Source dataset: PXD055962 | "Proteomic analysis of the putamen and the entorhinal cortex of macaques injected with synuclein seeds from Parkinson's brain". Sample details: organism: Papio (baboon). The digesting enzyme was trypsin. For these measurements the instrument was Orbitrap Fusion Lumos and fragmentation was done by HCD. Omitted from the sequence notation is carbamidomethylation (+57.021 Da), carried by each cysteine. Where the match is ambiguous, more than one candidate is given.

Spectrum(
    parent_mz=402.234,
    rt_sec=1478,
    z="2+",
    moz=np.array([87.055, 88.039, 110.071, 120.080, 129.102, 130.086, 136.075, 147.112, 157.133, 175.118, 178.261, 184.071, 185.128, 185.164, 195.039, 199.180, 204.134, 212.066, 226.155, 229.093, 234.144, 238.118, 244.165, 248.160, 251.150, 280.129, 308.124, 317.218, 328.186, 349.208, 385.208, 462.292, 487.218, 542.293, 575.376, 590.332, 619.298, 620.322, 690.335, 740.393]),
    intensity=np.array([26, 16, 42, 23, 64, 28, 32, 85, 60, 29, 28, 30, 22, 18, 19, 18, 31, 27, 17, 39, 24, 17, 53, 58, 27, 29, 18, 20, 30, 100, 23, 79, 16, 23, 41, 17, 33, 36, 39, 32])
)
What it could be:
1) NNLLTTK (prob. 99%)
Modifications: none; Chemical formula: C34H62N10O12; Monoisotopic mass: 802.4549 Da; Intensity explained: 40%; Cleavages seen: 5 of 6; From protein: Guanine deaminase (GDA, A0A8I5MZX5); Order taken from the database: none
Interpreted peaks: 147.11 is y1 | 248.16 is y2 | 349.21 is y3 | 462.29 is y4 | 575.38 is y5 | 229.09 is b2 | 129.10 is y1-H2O | 130.09 is y1-NH3 | 212.07 is b2-NH3 | 87.06 is a1